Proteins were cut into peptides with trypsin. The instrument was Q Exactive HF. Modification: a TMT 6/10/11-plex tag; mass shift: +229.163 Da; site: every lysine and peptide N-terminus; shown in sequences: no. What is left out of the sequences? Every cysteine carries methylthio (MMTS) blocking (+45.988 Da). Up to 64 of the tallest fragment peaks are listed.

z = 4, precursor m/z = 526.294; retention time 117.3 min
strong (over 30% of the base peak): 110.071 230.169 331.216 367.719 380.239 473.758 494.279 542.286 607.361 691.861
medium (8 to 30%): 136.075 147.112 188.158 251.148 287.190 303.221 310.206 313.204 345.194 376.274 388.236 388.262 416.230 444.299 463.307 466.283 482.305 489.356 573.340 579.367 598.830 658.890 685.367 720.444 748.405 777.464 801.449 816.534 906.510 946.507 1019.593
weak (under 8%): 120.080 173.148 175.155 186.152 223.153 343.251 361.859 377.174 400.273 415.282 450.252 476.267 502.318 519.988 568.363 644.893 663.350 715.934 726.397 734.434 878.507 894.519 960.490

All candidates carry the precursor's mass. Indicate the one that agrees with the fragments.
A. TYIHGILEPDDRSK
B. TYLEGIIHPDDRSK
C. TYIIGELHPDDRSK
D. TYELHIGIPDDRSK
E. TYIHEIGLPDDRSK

Candidate C: TYIIGELHPDDRSK.

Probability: 99%
Ions assigned: 110.071: Imm-H, 136.075: Imm-Y, 223.153: y2-H2O^2, 230.169: cleaved tag, 251.148: int. LH, 303.221: a1, 310.206: y3^2, 331.216: b1, 361.859: y7^3, 367.719: y4^2, 376.274: y1, 416.230: y5-H2O^2, 463.307: y2, 466.283: a2, 473.758: y6^2, 476.267: b2-H2O, 494.279: b2, 542.286: y7^2, 579.367: a3, 598.830: y8^2, 607.361: b3, 663.350: y9^2, 691.861: y10^2, 720.444: b4, 734.434: y4, 748.405: y11^2, 777.464: b5, 878.507: a6, 906.510: b6, 946.507: y6, 1019.593: b7